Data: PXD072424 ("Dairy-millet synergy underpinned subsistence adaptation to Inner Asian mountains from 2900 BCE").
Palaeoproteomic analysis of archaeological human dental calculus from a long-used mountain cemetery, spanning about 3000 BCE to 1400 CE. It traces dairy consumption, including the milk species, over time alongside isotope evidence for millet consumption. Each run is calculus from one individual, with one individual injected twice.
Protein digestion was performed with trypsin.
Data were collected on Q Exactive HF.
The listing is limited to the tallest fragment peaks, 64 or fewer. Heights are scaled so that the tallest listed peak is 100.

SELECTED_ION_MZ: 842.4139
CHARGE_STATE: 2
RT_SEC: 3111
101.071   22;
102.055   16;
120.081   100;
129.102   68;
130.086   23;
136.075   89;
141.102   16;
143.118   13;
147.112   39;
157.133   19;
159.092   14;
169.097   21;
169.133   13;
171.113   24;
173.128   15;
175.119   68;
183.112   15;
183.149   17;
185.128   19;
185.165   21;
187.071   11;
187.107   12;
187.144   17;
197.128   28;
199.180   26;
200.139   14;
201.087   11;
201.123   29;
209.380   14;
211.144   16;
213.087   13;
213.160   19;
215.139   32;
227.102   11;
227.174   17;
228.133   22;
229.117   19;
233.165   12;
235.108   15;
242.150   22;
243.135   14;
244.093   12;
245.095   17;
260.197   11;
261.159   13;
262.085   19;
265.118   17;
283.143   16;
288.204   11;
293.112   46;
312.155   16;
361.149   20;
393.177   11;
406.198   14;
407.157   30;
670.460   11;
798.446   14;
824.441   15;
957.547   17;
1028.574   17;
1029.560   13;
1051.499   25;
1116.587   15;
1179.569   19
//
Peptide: YEIVQGLEIDDFSR
How sure: probable
Not ruled out: n/a
Modified residues: none
Error: -1.1 ppm
Share of listed intensity explained: 30%
Bonds covered: 5 of 13
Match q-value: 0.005
Neutral mass: 1682.813 Da
Order taken from the database: Y1-E2, G6-S13
Marked peaks: 101.071: imm(Q); 102.055: imm(E); 120.081: imm(F); 136.075: imm(Y); 175.119: y1+; 265.118: a2+; 293.112: b2+; 406.198: b3+; 1051.499: y9+; 1179.569: y10+